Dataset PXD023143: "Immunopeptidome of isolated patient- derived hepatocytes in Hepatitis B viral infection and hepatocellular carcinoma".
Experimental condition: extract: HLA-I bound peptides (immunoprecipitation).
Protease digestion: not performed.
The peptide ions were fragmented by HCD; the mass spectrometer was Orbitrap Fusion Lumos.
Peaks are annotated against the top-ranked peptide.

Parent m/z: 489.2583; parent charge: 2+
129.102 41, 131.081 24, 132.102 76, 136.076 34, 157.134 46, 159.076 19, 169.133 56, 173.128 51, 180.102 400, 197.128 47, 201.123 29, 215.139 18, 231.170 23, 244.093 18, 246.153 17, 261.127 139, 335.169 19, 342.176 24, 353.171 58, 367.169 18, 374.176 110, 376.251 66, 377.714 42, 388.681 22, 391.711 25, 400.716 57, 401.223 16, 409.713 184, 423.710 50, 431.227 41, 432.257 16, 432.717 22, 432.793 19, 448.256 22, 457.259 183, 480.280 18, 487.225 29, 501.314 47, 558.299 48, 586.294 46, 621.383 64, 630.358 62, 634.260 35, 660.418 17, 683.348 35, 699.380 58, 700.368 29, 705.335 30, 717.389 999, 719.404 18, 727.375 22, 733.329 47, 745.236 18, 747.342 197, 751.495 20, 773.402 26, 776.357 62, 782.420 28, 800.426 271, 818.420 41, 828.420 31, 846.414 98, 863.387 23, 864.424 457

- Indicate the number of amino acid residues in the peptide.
  It contains 8 residues.

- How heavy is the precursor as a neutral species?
  Subtract 1.00728 from the m/z and multiply the result by 2: 976.502 Da.

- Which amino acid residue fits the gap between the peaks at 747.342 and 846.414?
  They sit 99.072 apart, and that matches valine (V) (residue mass 99.068).

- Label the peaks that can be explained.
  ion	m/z
y6	717.39
y7	864.42
y7-CH4SO	800.43
b6	747.34
p-CH4SO(2+)	457.26
b2	261.13
b6(2+)	374.18
b7	846.41
y1	132.10
y5	630.36
y6-H2O	699.38
y7-CH4SO(2+)	400.72
b7(2+)	423.71
b2-CH4SO	197.13
y4	501.31
a7	818.42
b6-CH4SO	683.35
y6-NH3	700.37
SERN internal	487.23
b7-CH4SO	782.42
y2	231.17
y7(2+)	432.72

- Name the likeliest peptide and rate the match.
  IM(ox)SERNVL
Reliability: secure
Not ruled out: none

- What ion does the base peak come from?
  m/z 717.389, ion y6, the last 6 residues (SERNVL), charge 1+.

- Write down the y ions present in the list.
  y1, y2, y4, y5, y6 and y7.